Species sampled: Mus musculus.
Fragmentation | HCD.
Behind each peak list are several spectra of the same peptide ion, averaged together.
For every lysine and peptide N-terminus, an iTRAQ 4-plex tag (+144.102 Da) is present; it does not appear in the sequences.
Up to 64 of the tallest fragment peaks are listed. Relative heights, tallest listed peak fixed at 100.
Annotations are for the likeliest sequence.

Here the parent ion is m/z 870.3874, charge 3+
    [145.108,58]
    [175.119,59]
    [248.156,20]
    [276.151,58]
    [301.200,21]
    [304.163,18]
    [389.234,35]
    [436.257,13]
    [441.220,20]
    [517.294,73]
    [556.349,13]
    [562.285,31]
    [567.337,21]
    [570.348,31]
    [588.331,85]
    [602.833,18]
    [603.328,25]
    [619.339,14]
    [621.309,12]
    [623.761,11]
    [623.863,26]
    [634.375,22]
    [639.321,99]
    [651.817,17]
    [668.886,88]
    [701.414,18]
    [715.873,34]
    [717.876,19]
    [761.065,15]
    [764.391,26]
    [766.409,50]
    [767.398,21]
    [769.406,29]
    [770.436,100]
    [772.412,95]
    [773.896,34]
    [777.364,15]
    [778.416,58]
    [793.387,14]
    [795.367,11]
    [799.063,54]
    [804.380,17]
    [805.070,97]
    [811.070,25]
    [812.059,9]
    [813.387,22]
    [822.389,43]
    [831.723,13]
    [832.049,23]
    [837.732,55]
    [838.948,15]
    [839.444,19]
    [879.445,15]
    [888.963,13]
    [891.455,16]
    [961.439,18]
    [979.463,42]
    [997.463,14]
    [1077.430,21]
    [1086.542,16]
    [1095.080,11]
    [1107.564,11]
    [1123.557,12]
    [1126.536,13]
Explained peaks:
whole tag 145.108
y1 175.119
a1 248.156
b1 276.151
y2 304.163
b2 389.234
y3 441.220
b3 517.294
b8-H3PO4(2+) 570.348
b4 588.331
b8(2+) 619.339
y5-H2O 621.309
b9-H3PO4(2+) 634.375
y5 639.321
b5 701.414
b10-H3PO4(2+) 717.876
b11-H3PO4(2+) 766.409
b6-H3PO4 770.436
y7-H3PO4 795.367
y13-H3PO4(2+) 822.389
prec-H3PO4(3+) 837.732
y9-H3PO4 979.463
y9 1077.430
ID: MLQAIS(+79.97)PKQS(+79.97)PSSS(+79.97)PTHER (prob. 75%); MLQAIS(+79.97)PKQS(+79.97)PS(+79.97)SSPTHER (prob. 20%); MLQAIS(+79.97)PKQS(+79.97)PSS(+79.97)SPTHER (prob. 5%)
Localization is not certain.
From protein: Choline-phosphate cytidylyltransferase A (Pcyt1a, P49586) | Protein's organism: Mus musculus